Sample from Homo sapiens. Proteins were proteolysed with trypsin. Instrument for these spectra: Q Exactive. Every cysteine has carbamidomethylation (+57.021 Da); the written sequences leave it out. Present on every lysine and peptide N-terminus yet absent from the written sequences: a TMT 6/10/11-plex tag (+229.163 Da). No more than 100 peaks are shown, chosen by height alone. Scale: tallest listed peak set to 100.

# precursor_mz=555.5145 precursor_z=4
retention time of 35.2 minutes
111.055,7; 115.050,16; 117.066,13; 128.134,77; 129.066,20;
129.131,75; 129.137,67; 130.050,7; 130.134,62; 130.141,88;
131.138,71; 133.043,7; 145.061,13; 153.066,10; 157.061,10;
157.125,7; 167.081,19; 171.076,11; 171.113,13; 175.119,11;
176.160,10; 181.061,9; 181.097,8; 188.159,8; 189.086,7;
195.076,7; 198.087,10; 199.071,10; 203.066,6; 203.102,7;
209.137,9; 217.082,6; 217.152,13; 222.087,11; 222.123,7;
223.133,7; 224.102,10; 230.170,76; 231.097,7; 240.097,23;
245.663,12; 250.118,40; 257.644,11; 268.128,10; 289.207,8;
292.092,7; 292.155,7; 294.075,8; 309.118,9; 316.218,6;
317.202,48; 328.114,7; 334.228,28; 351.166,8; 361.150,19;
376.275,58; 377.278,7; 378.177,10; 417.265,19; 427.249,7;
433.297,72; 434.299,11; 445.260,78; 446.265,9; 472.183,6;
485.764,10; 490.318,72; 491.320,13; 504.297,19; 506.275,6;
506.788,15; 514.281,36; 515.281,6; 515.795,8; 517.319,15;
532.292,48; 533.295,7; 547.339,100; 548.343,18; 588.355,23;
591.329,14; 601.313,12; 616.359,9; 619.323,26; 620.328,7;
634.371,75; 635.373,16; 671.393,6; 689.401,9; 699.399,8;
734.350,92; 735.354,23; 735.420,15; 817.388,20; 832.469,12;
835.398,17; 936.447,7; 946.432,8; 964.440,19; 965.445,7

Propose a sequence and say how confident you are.
1. SQSSDTEQQS(ph)PTSGGGK (90%)

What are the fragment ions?
mz,ion
376.275,y1
433.297,y2
217.152,y2^2
490.318,y3
245.663,y3^2
547.339,y4
634.371,y5
735.420,y6
832.469,y7
317.202,b1
445.260,b2
532.292,b3
619.323,b4
734.350,b5
835.398,b6
964.440,b7
616.359,y5-H2O
427.249,b2-H2O
514.281,b3-H2O
601.313,b4-H2O
817.388,b6-H2O
946.432,b7-H2O
289.207,a1
417.265,a2
504.297,a3
591.329,a4
936.447,a7
115.050,int(GG)
117.066,int(SG-CO)
145.061,int(SG)
171.076,int(TS-H2O)
189.086,int(TS)
199.071,int(DT-H2O)
203.066,int(SD)
203.102,int(TE-CO)
217.082,int(DT)
231.097,int(TE)
230.170,cleaved tag
128.134,reporter
129.131,reporter
129.137,reporter
130.134,reporter
130.141,reporter
131.138,reporter
377.278,y1 isotope
434.299,y2 isotope
446.265,b2 isotope
491.320,y3 isotope
515.281,b3-H2O isotope
533.295,b3 isotope
548.343,y4 isotope
620.328,b4 isotope
635.373,y5 isotope
735.354,b5 isotope
965.445,b7 isotope

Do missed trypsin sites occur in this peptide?
Missed cleavages: none.

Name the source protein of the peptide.
Eukaryotic translation initiation factor 4B (EIF4B, P23588), residues 495 to 511.